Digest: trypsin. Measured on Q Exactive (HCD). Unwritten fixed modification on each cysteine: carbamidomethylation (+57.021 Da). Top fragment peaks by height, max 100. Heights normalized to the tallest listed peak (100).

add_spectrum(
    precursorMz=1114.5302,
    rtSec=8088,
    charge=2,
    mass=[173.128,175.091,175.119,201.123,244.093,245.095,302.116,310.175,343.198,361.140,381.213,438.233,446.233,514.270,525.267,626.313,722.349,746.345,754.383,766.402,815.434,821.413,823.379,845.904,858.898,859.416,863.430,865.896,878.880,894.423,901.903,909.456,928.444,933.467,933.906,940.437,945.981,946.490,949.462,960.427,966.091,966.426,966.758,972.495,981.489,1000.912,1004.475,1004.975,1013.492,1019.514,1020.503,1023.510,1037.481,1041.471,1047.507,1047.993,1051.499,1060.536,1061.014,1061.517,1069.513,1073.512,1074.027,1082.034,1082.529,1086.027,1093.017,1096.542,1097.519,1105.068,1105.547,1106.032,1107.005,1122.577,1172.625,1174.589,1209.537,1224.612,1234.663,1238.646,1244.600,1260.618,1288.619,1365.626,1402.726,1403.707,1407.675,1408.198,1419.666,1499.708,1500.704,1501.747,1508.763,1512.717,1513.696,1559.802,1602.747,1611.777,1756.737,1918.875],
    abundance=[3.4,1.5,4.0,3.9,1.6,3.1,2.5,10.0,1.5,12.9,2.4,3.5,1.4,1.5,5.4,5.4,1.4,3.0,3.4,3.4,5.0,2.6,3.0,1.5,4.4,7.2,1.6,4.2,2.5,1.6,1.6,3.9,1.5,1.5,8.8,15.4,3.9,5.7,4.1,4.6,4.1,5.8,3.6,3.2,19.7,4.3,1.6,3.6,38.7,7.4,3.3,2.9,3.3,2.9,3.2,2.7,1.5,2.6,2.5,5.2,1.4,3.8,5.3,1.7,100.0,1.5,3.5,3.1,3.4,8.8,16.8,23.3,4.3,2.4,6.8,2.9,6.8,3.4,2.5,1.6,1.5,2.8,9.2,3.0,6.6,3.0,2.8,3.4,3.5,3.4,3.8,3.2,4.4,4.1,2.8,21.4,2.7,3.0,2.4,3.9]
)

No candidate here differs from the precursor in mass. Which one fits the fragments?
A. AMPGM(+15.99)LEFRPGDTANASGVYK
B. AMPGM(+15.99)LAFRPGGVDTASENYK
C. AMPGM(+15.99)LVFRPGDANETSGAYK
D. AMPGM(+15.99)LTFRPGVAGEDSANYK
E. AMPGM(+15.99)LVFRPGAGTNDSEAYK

C = AMPGM(+15.99)LVFRPGDANETSGAYK.

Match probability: 95%
Peak annotations:
y2	310.175
y3	381.213
y4	438.233
y5	525.267
y6	626.313
y9	940.437
y12	1209.537
y13	1365.626
y14	1512.717
y15	1611.777
y19²⁺	1013.492
b9	1019.514
b12	1288.619
b15	1602.747
b19	1918.875
b20²⁺	1041.471
y19-CH4SO²⁺	981.489
y19-H2O²⁺	1004.475
y19-NH3²⁺	1004.975
b12-CH4SO	1224.612
a2	175.091
a12	1260.618
precursor-CH4SO²⁺	1082.529
int. GDA	244.093
int. PGM(+15.99)	302.116
int. PGM(+15.99)LV	514.270